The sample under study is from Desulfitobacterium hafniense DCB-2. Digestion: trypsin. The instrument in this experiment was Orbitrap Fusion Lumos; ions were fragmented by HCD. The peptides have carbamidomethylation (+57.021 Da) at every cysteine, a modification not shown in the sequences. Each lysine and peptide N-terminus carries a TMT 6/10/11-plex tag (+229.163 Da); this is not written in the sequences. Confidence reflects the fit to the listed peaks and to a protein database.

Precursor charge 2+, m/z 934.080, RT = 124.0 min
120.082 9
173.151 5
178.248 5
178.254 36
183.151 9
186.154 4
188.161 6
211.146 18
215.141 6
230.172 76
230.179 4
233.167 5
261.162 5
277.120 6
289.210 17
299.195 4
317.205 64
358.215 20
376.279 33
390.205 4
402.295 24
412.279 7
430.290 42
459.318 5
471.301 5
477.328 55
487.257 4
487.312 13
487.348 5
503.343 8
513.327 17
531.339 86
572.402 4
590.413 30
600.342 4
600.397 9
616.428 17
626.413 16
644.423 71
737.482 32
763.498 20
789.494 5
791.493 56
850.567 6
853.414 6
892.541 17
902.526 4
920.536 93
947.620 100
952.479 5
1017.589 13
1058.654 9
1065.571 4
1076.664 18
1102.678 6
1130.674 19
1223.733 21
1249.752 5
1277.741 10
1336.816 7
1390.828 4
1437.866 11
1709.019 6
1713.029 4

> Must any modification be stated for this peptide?
No.

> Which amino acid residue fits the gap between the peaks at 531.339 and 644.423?
Observed difference: 113.084. Matching residue: leucine or isoleucine (L/I). Residue mass: 113.084.

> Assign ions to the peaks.
376.28 y1, 477.33 y2, 590.41 y3, 737.48 y4, 850.57 y5, 947.62 y6, 1076.66 y7, 1223.73 y8, 1336.82 y9, 1437.87 y10, 317.21 b1, 430.29 b2, 531.34 b3, 644.42 b4, 791.49 b5, 920.54 b6, 1017.59 b7, 1130.67 b8, 1277.74 b9, 1390.83 b10, 459.32 y2-H2O, 572.40 y3-H2O, 1058.65 y7-H2O, 412.28 b2-H2O, 513.33 b3-H2O, 626.41 b4-H2O, 902.53 b6-H2O, 289.21 a1, 402.30 a2, 503.34 a3, 616.43 a4, 763.50 a5, 892.54 a6, 1102.68 a8, 1249.75 a9, 183.15 int(PL-CO), 211.15 int(PL), 215.14 int(IT), 233.17 int(LF-CO), 261.16 int(LF), 277.12 int(FE), 358.22 int(PLF), 390.21 int(LFE), 471.30 int(PLFI), 487.26 int(LFEP), 120.08 F immonium, 230.17 whole tag

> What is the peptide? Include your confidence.
SITLFEPLFITK (99%)

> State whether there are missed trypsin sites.
Count: 0.

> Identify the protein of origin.
5'-nucleotidase SurE (surE, B8FYS8), residues 45 to 56.